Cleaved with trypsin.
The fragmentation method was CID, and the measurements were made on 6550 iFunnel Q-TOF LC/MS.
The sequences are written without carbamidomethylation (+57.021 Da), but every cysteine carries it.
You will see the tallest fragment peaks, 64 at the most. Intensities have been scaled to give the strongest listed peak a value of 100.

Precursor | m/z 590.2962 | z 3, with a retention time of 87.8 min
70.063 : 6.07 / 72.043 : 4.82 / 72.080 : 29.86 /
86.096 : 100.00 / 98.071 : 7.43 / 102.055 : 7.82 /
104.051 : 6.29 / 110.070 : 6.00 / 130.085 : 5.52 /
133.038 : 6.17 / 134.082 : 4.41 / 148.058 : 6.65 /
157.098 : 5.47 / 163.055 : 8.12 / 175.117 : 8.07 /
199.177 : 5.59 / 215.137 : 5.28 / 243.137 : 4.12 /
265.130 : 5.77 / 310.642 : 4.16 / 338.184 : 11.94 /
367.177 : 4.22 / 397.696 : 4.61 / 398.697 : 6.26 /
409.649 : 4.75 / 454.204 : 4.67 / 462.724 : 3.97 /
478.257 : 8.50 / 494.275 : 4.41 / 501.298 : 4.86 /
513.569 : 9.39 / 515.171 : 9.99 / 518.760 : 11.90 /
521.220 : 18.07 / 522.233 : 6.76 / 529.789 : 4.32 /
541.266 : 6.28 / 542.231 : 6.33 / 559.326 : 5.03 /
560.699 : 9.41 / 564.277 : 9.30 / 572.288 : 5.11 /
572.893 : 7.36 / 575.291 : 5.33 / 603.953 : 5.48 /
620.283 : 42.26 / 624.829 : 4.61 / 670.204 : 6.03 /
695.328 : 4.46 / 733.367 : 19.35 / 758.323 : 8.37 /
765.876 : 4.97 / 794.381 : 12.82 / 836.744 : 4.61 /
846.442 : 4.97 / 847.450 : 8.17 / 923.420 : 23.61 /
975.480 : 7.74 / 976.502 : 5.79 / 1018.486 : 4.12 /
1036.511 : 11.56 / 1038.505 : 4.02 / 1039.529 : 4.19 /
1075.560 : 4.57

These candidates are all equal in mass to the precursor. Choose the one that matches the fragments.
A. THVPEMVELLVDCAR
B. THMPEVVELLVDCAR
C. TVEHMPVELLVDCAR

The peptide is THVPEMVELLVDCAR (A). Matched b and y ions stand at 18 for A, 16 for B and 15 for C.

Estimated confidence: 99%
Ions assigned: 175.117 = y(1); 521.220 = y(4); 620.283 = y(5); 310.642 = y(5)^2+; 733.367 = y(6); 846.442 = y(7); 975.480 = y(8); 765.876 = y(13)^2+; 338.184 = b(3); 564.277 = b(5); 695.328 = b(6); 794.381 = b(7); 397.696 = b(7)^2+; 923.420 = b(8); 1036.511 = b(9); 518.760 = b(9)^2+; 575.291 = b(10)^2+; 624.829 = b(11)^2+; 1018.486 = b(9)-H2O; 70.063 = immonium P; 72.080 = immonium V; 86.096 = immonium L/I; 102.055 = immonium E; 104.051 = immonium M; 110.070 = immonium H